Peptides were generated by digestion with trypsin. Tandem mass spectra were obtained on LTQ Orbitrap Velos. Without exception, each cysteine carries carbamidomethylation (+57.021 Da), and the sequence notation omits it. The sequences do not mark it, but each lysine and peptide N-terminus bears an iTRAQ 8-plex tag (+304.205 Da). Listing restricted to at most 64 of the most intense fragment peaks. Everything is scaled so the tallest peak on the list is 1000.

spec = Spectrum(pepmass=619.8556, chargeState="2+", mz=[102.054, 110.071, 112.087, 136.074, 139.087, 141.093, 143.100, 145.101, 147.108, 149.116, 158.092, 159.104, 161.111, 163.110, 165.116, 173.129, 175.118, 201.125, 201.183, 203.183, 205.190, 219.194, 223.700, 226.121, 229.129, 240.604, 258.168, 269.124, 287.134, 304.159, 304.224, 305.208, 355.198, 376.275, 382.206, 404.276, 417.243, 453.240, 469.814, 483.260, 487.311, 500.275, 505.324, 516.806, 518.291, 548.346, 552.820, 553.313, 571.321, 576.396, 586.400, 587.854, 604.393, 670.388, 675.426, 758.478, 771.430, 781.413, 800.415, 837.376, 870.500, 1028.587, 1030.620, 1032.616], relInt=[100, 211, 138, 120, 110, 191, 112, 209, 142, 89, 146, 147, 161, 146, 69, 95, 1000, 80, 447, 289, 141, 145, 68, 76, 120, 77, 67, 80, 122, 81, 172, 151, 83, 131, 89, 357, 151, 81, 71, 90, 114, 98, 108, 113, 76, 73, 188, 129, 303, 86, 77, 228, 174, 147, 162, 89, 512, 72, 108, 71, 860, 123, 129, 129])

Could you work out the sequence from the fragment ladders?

In neutral form, the 2+ precursor at m/z 619.8556 has a mass of 1237.697 Da.

y ladder (C-terminus first), start = water + proton (19.018):
y1 175.118: +156.100 = R
y2 304.159: +129.041 = E
y3 417.243: +113.084 = L/I
Subtract the last y ion from the whole peptide (MH+): 821.46 = a gap that this step does not resolve

b series, N-terminal residue first, counted from a proton (1.007):
b1 404.276: +403.269 = V with the terminal +304.21
b2 505.324: +101.048 = T
b3 604.393: +99.069 = V
b4 675.426: +71.033 = A

Joining the ladders at b 675.426 and y 417.243: 147.04 = M(+15.99)

The sequence assigned to this spectrum is VTVAM[Oxidation]LER, and its computed mass is 1237.701 Da. The mass differences alone cannot distinguish L from I.

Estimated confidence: 0.99
Identified fragments: 102.054 imm(E); 112.087 imm(R-NH3); 158.092 y1-NH3; 175.118 y1; 287.134 y2-NH3; 304.159 y2; 305.208 intact tag; 404.276 b1; 417.243 y3; 487.311 b2-H2O; 500.275 y4-CH4SO; 505.324 b2; 576.396 a3; 587.854 precursor-CH4SO 2+; 604.393 b3; 675.426 b4; 771.430 y7-CH4SO